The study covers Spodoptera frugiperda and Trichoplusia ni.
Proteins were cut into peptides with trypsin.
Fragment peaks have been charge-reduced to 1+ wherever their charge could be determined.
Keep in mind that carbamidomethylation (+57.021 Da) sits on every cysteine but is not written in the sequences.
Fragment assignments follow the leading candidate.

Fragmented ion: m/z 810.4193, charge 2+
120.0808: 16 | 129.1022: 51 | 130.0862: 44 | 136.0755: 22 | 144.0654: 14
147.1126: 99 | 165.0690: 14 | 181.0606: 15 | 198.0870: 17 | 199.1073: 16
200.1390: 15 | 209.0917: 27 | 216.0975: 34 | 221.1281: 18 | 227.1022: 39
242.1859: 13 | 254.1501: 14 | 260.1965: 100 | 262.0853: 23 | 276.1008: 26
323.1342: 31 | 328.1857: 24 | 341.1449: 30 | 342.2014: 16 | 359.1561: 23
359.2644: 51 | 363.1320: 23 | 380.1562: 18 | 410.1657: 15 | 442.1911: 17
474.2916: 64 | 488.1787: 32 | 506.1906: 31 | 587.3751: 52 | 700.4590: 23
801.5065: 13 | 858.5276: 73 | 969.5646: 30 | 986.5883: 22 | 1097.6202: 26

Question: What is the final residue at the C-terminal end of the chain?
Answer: Lysine, written K.

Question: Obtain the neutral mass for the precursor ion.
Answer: Take the m/z, subtract 1.00728, multiply what remains by 2, and you get 1618.824 Da.

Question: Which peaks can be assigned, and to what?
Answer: 147.11 is y1+ | 260.20 is y2+ | 359.26 is y3+ | 474.29 is y4+ | 587.38 is y5+ | 700.46 is y6+ | 801.51 is y7+ | 858.53 is y8+ | 986.59 is y9+ | 144.07 is b1+ | 359.16 is b3+ | 506.19 is b4+ | 129.10 is y1-H2O+ | 130.09 is y1-NH3+ | 242.19 is y2-H2O+ | 969.56 is y9-NH3+ | 1097.62 is y10-NH3+ | 227.10 is b2-H2O+ | 341.14 is b3-H2O+ | 442.19 is b4-CH4SO+ | 488.18 is b4-H2O+ | 198.09 is int TN-H2O | 216.10 is int TN | 262.09 is int NM[Oxidation] | 276.10 is int M[Oxidation]Q | 328.19 is int LDV | 342.20 is int ILD | 363.13 is int TNM[Oxidation]

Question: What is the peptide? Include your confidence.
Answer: [Acetyl]-TTNM[Oxidation]QQGTILDVLK
Confidence: confident